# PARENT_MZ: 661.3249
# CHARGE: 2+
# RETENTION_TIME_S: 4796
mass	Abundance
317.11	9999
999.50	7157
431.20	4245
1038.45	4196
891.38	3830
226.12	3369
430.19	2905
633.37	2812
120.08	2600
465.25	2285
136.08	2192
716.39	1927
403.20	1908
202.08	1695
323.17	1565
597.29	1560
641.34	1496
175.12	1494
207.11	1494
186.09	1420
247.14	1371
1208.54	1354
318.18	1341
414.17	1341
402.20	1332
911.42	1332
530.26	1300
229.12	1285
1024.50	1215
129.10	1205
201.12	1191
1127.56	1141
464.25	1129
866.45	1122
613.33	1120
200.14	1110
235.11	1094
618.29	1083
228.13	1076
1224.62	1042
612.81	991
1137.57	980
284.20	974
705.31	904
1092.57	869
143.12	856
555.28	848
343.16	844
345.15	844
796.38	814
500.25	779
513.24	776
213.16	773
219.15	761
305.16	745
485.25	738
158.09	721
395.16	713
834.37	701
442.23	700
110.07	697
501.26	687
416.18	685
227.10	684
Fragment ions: 1038.45 [y9]; 891.38 [y8]; 120.08 [immonium F]; 175.12 [y1]; 1208.54 [y11]; 284.20 [b3]; 705.31 [y6]; 143.12 [a2]; 158.09 [y1-NH3]; 834.37 [y7]
Top candidate: IGIFGENDDVSR (99%)
Modifications: none
Mass error: +3.2 ppm
Matched intensity: 17%
Species: Danio rerio
Neutral mass: 1320.635 Da
Stretches of unproven order: G2-I3, N7-S11

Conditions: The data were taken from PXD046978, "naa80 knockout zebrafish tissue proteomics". organism=Danio rerio. Zebrafish carrying CRISPR knockout alleles of naa80, the actin N-terminal acetyltransferase, were used to test whether Naa80 acetylates actins in vivo. Skeletal muscle, heart and gut from wild-type, heterozygous and homozygous (two allele) adult fish were analysed by shotgun proteomics to read actin N-terminal acetylation status. Tissue lysis in NP-40 buffer, reduction/alkylation, protein aggregation capture on magnetic beads, trypsin/LysC digestion, C18 desalting; nanoLC 50 cm C18, 195 min gradient, Orbitrap Exploris 480 DDA Top15 HCD. Sample details: material: gut; genotype: wild type. Peptides were generated by digestion with trypsin. The measurements used Orbitrap Exploris 480 as the mass spectrometer and HCD for fragmentation.